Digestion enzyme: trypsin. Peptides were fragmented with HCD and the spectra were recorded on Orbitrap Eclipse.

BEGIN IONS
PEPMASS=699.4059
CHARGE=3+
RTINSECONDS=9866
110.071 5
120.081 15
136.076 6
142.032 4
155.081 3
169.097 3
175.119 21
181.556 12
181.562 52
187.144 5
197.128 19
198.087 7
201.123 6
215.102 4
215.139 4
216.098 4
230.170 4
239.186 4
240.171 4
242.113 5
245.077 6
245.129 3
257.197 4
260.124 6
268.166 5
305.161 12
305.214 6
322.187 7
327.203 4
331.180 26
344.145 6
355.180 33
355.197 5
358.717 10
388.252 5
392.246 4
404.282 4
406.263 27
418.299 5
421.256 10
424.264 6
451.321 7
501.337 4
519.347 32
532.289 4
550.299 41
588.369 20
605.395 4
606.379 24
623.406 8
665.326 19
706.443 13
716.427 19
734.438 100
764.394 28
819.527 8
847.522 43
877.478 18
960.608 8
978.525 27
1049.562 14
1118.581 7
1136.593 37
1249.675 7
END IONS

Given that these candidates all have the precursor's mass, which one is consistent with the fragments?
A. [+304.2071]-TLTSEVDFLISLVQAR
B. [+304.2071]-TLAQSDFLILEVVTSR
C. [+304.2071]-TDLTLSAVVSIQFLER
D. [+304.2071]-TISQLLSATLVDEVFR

(D)
Matches (b and y ions) = 3 for A, 3 for B, 2 for C and 17 for D.

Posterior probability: 99%
Assigned peaks: b4 = 734.438, b5 = 847.522, y4 = 550.299, y10 = 1136.593, b2 = 519.347, y6 = 764.394, y8 = 978.525, b1 = 406.263, b3 = 606.379, y1 = 175.119, b3-H2O = 588.369, y5 = 665.326, int(TL-H2O) = 197.128, b4-H2O = 716.427, y7 = 877.478, imm. F = 120.081, y9 = 1049.562, a4 = 706.443, y2-NH3 = 305.161, y3 = 421.256, b6 = 960.608, a5 = 819.527, y10-H2O = 1118.581, int(SQ-H2O) = 198.087, y2 = 322.187, y11 = 1249.675, int(VDE) = 344.145, int(DE) = 245.077, int(IS) = 201.123, int(SAT) = 260.124, cleaved tag = 305.214, int(SAT-H2O) = 242.113, int(TL-CO) = 187.144, y4-H2O = 532.289, int(TL) = 215.139, b2-H2O = 501.337, int(SQ) = 216.098, int(VD) = 215.102